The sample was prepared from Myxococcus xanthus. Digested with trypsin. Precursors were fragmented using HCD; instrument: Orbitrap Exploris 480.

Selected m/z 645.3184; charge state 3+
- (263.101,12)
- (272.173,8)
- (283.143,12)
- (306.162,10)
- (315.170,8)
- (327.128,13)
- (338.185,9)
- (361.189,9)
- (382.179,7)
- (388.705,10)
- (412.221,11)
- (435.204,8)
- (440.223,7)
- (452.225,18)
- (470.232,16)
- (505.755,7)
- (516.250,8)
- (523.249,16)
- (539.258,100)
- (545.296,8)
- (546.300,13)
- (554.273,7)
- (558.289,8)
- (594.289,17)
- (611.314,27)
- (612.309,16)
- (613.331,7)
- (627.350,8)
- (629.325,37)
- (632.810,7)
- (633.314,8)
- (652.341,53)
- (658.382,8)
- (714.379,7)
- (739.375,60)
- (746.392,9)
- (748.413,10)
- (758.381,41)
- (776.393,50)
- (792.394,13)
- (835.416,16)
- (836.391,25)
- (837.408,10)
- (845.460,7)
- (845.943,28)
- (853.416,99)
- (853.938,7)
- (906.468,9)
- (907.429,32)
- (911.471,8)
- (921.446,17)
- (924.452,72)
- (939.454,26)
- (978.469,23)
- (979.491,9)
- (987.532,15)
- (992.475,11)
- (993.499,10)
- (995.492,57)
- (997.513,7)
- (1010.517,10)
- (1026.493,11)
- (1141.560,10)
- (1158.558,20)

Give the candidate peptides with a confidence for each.
QGTGLTAFYAANSLSNYR, probability 99%

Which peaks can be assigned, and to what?
  327.13 b4-NH3
  338.19 y2
  361.19 y6-H2O²⁺
  382.18 int(AFY)
  452.23 y3
  539.26 y4
  558.29 b6
  611.31 b7-H2O
  629.33 b7
  652.34 y5
  739.38 y6
  758.38 b8-H2O
  776.39 b8
  836.39 y7-NH3
  853.42 y7
  907.43 y8-NH3
  921.45 b9-H2O
  924.45 y8
  939.45 b9
  978.47 y9-NH3
  992.48 b10-H2O
  995.49 y9
  1158.56 y10

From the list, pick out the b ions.
b6, b7, b8 and b9.

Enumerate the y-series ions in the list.
y2, y3, y4, y5, y6, y7, y8, y9 and y10.

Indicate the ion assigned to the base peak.
Peak at m/z 539.258, assigned y4: the last 4 residues (SNYR), charge 1+.